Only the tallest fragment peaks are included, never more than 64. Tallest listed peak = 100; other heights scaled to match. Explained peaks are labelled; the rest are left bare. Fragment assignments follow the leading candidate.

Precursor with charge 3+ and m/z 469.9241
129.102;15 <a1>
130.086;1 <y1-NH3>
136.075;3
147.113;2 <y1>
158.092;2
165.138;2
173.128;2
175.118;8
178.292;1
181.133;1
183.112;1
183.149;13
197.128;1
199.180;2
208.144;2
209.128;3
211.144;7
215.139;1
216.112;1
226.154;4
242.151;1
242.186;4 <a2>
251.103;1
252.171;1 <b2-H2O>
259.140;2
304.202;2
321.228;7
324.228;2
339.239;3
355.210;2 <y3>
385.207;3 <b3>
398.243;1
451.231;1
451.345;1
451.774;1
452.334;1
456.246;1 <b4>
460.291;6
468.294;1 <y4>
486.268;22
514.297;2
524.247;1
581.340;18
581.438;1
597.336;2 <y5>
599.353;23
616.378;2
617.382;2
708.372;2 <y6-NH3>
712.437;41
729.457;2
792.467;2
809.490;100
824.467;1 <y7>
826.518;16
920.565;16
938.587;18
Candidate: K(fo)LDAQVQELHAK [uncertain, 40%]
Measured neutral mass: 1406.750 Da

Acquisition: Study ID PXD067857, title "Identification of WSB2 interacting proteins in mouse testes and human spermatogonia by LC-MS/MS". Organisms in this study: Homo sapiens and Mus musculus. Recorded for this sample: material: testis lysate; treatment: control IgG pull-down. Proteins were cut into peptides with trypsin. Analysis was carried out on Orbitrap Fusion Lumos. Note that fragments of known charge are reported as if singly charged.